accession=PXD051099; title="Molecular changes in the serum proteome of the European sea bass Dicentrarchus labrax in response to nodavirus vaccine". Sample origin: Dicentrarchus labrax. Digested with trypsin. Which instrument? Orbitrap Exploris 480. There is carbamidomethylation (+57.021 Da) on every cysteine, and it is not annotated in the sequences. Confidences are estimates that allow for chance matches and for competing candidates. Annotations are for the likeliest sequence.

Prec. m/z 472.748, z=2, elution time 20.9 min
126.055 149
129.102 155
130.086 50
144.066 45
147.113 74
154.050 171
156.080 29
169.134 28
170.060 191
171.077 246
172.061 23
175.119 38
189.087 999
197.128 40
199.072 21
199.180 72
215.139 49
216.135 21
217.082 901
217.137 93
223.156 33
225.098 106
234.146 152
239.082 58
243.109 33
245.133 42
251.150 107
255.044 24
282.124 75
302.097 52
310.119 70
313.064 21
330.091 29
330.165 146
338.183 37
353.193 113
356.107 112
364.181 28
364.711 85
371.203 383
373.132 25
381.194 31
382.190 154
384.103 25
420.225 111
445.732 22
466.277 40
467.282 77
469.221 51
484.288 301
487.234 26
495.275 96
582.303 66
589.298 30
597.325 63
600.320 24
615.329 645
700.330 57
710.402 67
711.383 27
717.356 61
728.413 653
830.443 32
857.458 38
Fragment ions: y1 +K = 147.113, y2 +S = 234.146, y3 +H = 371.203, y4 +L = 484.288, y5 +M = 615.329, y6 +I = 728.413, y6(2+) = 364.711, y7 +E = 857.458, b2 +SE = 217.082, b3 +I = 330.165, y1-H2O = 129.102, y1-NH3 = 130.086, y2-H2O = 216.135, y3-H2O = 353.193, y4-H2O = 466.277, y6-H2O = 710.402, y6-NH3 = 711.383, y7-H2O(2+) = 420.225, b2-H2O = 199.072, a2 = 189.087, internal IM-CO = 217.137, internal LH-CO = 223.156, internal HS = 225.098, internal IM = 245.133, internal LH = 251.150, internal LHS = 338.183, internal MLH = 382.190, internal MLHS = 469.221, internal IMLH = 495.275
Call: SEIMLHSK (confident)
Formula: C40H69N11O13S | Calculated mass: 943.4797 Da | Share of listed intensity explained: 73% | Bonds covered: 7 of 7 | From protein: Hephaestin (cp, A0A8C4EIT7) | Location: 711-718 | Taxon: Dicentrarchus labrax | Specificity: one end was not made by the enzyme